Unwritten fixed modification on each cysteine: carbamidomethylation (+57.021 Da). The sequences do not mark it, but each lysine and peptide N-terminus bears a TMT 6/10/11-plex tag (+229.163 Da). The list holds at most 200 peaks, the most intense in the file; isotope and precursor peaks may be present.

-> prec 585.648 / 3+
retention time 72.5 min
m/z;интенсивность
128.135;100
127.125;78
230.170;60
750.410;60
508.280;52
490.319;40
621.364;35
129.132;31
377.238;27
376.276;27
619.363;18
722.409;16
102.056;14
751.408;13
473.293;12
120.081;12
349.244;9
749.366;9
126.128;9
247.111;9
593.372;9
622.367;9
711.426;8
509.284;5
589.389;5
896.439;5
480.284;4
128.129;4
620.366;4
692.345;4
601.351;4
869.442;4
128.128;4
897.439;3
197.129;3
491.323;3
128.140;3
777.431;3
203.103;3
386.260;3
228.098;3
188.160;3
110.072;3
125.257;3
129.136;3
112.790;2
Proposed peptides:
#1 FMLELDGTENK - 99%
Modifications: only the fixed ones; Bonds covered: 8 of 10; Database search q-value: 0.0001; Precursor neutral mass: 1753.922 Da; Order taken from the database: L5-D6, G7-T8
Fragment annotation: 102.06 is imm(E) | 120.08 is imm(F) | 126.13 is tag reporter | 127.13 is tag reporter | 128.13 is tag reporter | 128.13 is tag reporter | 128.14 is tag reporter | 128.14 is tag reporter | 129.13 is tag reporter | 129.14 is tag reporter | 230.17 is cleaved tag | 349.24 is a1 | 376.28 is y1 | 377.24 is b1 | 473.29 is y2-NH3 | 480.28 is a2 | 490.32 is y2 | 491.32 is y2 isotope | 508.28 is b2 | 509.28 is b2 isotope | 593.37 is a3 | 601.35 is y3-H2O | 619.36 is y3 | 620.37 is y3 isotope | 621.36 is b3 | 622.37 is b3 isotope | 722.41 is a4 | 750.41 is b4 | 751.41 is b4 isotope | 777.43 is y5

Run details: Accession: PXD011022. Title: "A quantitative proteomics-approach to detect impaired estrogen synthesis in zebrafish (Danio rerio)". Sample origin: Danio rerio. Conditions of this sample: material: liver; time: 21 days exposure. The digesting enzyme was trypsin. The mass spectrometer used for acquisition was Q Exactive.